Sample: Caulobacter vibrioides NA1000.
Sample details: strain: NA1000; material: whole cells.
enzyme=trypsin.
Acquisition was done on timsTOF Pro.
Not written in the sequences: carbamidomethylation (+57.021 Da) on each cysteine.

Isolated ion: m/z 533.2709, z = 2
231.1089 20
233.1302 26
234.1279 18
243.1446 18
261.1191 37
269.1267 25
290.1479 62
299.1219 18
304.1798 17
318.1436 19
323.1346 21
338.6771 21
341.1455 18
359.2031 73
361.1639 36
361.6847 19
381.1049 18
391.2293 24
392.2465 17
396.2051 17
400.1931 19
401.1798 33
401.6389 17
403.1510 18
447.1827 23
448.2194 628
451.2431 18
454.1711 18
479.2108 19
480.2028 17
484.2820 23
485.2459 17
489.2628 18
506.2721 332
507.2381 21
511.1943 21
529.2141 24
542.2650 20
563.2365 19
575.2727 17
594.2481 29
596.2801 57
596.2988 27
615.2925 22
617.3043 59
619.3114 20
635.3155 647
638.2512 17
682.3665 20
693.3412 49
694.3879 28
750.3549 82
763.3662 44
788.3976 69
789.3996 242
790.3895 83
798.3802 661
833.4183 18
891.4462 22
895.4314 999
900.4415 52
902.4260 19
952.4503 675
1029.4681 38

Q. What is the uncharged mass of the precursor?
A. 1064.527 Da, obtained as 2 × (m/z − 1.00728).

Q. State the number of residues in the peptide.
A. It contains 9 residues.

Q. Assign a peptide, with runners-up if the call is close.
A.
  IGPYEFRPS	99%

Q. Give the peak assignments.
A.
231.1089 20 ?
233.1302 26 ?
234.1279 18 ?
243.1446 18 ?
261.1191 37 ?
269.1267 25 ?
290.1479 62 ?
299.1219 18 ?
304.1798 17 ?
318.1436 19 internal GPY
323.1346 21 ?
338.6771 21 ?
341.1455 18 ?
359.2031 73 y3
361.1639 36 ?
361.6847 19 ?
381.1049 18 ?
391.2293 24 ?
392.2465 17 ?
396.2051 17 ?
400.1931 19 ?
401.1798 33 ?
401.6389 17 ?
403.1510 18 ?
447.1827 23 ?
448.2194 628 y7++
451.2431 18 ?
454.1711 18 ?
479.2108 19 ?
480.2028 17 ?
484.2820 23 ?
485.2459 17 ?
489.2628 18 ?
506.2721 332 y4
507.2381 21 ?
511.1943 21 ?
529.2141 24 ?
542.2650 20 b5-H2O
563.2365 19 ?
575.2727 17 ?
594.2481 29 ?
596.2801 57 internal YEFR
596.2988 27 ?
615.2925 22 ?
617.3043 59 y5-H2O
619.3114 20 ?
635.3155 647 y5
638.2512 17 ?
682.3665 20 ?
693.3412 49 ?
694.3879 28 ?
750.3549 82 ?
763.3662 44 ?
788.3976 69 ?
789.3996 242 ?
790.3895 83 internal PYEFRP
798.3802 661 y6
833.4183 18 ?
891.4462 22 ?
895.4314 999 y7
900.4415 52 ?
902.4260 19 ?
952.4503 675 y8
1029.4681 38 ?

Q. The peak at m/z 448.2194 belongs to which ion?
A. The m/z 448.2194 peak is y7++, meaning the last 7 residues (PYEFRPS), charge 2+.